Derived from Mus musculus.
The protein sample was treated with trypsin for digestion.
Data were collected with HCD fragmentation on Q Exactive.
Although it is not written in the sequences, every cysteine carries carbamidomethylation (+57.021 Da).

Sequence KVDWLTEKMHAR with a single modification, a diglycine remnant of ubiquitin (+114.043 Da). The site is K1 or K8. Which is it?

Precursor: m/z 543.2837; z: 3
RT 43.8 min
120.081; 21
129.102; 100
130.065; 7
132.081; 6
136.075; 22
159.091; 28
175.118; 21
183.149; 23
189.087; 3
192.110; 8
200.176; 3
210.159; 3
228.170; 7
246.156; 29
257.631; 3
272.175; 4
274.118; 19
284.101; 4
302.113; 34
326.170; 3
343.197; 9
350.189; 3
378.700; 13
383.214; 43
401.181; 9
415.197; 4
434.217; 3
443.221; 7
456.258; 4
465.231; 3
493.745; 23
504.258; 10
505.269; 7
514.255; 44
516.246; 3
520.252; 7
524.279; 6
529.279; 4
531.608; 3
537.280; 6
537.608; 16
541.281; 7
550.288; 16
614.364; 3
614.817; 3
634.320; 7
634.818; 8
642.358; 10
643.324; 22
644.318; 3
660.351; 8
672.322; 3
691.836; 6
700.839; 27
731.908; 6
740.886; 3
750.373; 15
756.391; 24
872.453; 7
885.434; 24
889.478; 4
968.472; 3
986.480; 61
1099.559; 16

The site turns out to be K8: KVDWLTEK(gg)MHAR. The site that agrees with y10++ at 700.839, y6+ at 885.434 and y8+ at 1099.559 is K8 and not K1.

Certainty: 99%
Fragment matches: 986.480: y7+; 514.255: y4+; 383.214: y3+; 302.113: DW internal; 246.156: y2+; 159.091: W immonium; 700.839: y10++; 756.391: y5+; 885.434: y6+; 493.745: y7++; 643.324: y9++; 175.118: y1+; 274.118: DW-CO internal; 1099.559: y8+; 537.608: precursor-NH3+++; 550.288: y8++; 750.373: y11++; 378.700: y5++; 642.358: b5+; 401.181: VDW internal; 343.197: b3+; 634.818: y9-NH3++; 192.110: y3++; 443.221: y6++; 634.320: y9-H2O++; 541.281: y8-H2O++; 872.453: b7+; 228.170: b2+; 537.280: precursor-H2O+++; 415.197: DWL internal; 529.279: b4+; 614.364: a5+; 200.176: a2+; 516.246: DWLT internal; 210.159: b2-H2O+; 326.170: b3-NH3+; 968.472: y7-H2O+; 434.217: y6-H2O++; 257.631: y4++